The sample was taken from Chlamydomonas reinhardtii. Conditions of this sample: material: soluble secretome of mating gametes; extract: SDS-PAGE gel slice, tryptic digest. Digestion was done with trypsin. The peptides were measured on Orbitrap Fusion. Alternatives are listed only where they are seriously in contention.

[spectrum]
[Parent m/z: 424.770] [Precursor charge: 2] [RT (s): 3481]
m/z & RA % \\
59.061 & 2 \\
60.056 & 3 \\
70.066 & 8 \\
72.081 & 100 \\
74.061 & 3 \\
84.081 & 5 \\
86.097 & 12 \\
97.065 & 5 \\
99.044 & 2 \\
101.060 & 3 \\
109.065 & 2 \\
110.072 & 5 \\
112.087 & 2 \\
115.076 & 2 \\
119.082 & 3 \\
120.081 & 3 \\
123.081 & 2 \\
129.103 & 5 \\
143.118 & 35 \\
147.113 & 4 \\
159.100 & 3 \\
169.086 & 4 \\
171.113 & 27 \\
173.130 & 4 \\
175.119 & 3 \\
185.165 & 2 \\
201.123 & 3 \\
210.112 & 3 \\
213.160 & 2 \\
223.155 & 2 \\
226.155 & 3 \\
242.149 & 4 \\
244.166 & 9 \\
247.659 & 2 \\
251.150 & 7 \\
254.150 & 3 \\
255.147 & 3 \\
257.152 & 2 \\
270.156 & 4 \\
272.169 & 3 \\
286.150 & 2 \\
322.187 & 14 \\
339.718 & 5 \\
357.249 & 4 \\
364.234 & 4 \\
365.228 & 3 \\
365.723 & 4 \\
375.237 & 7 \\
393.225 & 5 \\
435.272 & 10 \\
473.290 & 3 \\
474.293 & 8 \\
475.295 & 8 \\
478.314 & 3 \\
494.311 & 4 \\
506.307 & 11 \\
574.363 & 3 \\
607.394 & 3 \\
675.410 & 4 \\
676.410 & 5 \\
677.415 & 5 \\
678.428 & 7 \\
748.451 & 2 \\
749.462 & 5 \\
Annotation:
70.066 P immonium
72.081 V immonium
84.081 K-NH3 immonium
86.097 L/I immonium
110.072 H immonium
129.103 y1-H2O
143.118 a2
147.113 y1
171.113 b2
223.155 LH-CO internal
226.155 y2-H2O
242.149 b3
244.166 y2
247.659 y4++
251.150 LH internal
322.187 ALH internal
339.718 y6++
357.249 y3
364.234 LHL internal
375.237 y7++
393.225 AALH internal
435.272 ALHL internal
494.311 y4
607.394 y5
678.428 y6
749.462 y7
Best match: VAALHLPK
Match confidence: firm, 99%
Not ruled out: n/a
Mods: none
Molecular formula: C40H69N11O9
Explained intensity: 69%
Bonds covered: 7 of 7
Protein: Adenosylhomocysteinase (CHLRE_03g204250v5, A8IXE0)
Precursor neutral mass: 847.525 Da